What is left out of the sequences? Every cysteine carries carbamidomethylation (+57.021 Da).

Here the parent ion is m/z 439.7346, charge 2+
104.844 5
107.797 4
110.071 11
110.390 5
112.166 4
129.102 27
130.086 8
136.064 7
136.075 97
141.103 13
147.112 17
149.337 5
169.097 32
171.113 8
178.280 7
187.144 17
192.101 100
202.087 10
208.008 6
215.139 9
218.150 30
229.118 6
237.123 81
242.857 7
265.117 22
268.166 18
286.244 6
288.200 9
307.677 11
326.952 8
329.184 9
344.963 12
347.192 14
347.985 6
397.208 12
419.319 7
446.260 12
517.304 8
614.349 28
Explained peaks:
147.112 y1
218.150 y2
347.192 y3
446.260 y4
614.349 y6
307.677 y6++
265.117 b2
129.102 y1-H2O
130.086 y1-NH3
329.184 y3-H2O
237.123 a2
141.103 PA-CO internal
169.097 PA internal
171.113 AV internal
229.118 VE internal
268.166 PAV internal
397.208 PAVE internal
136.075 Imm-Y
Peptide call: YTPAVEAK (near certain, 99%)
Modifications: none
Chemical formula: C40H63N9O13
Monoisotopic mass: 877.4545 Da
Matched intensity: 64%
Bond coverage: 5 of 7

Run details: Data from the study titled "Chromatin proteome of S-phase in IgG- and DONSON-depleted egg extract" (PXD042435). Sampled organism(s): Xenopus laevis. Conditions of this sample: material: egg extract replicating chromatin; fraction: band 08. The digest was prepared with trypsin. The mass spectrometer used for acquisition was Orbitrap Fusion Lumos.